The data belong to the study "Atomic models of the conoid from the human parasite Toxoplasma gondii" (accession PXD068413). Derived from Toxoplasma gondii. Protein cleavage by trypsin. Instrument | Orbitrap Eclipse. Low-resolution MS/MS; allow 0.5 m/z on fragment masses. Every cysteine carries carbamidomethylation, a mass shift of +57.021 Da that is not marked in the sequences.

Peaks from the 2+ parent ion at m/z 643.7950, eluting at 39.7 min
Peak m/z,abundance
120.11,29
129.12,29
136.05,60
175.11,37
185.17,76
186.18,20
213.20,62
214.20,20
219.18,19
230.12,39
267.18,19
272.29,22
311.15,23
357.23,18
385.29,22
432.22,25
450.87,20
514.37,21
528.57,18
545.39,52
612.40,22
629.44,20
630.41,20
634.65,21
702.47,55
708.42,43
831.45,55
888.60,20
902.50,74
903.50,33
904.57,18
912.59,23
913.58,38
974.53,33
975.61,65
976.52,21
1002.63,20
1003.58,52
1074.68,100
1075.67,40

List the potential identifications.
VNANGEMDSPPR
Confidence in the match: secure
Not ruled out: none

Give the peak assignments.
| m/z | ion |
|---|---|
| 175.11 | y1+ |
| 214.20 | b2+ |
| 267.18 | b3-H2O+ |
| 272.29 | y2+ |
| 528.57 | y10-H2O++ |
| 634.65 | parent-H2O++ |
| 702.47 | y6+ |
| 831.45 | y7+ |
| 888.60 | y8+ |
| 1002.63 | y9+ |

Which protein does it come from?
AP2 domain transcription factor AP2VI-2 (AP2VI2, S8F4C7), residues 988 to 999.

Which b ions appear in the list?
b2.

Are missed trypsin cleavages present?
There are none.

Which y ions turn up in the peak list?
y1, y2, y6, y7, y8 and y9.